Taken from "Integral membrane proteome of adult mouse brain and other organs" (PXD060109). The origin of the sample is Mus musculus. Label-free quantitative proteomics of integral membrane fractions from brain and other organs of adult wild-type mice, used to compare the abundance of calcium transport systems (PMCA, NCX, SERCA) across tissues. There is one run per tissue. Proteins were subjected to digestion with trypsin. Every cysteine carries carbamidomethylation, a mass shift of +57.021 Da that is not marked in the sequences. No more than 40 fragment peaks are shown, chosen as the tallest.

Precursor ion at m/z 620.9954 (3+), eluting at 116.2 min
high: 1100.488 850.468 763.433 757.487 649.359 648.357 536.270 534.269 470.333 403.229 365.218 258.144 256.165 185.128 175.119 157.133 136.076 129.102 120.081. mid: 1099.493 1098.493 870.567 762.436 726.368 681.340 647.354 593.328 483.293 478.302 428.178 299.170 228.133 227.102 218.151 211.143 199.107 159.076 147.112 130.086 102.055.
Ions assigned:
102.055: imm(E)
120.081: imm(F)
129.102: y1-H2O
130.086: y1-NH3
147.112: y1
157.133: a2
185.128: b2
199.107: int PE-CO
218.151: y2
227.102: int PE
228.133: int LN
256.165: b3
299.170: int ALN
365.218: y3
428.178: int NPES
478.302: y4
483.293: b5
593.328: y5
763.433: y7
850.468: y8
Rank 1: LAALNPESNTSGLDIFAK (confidence 0.99)
Formula: C82H133N21O28
Calculated monoisotopic mass: 1859.9629 Da
Protein: Chloride intracellular channel protein 1 (Clic1, Q9Z1Q5)
Location: 96-113
Neutral mass: 1859.964 Da
Order taken from the database: L1-A2, L4-N5, P6-T10, G12-L13
Apparently also in the isolation window: SAVIISSLPLIK [z=2] - b2 159.076, b3 258.144, y4 470.333, y7 757.487, y8 870.567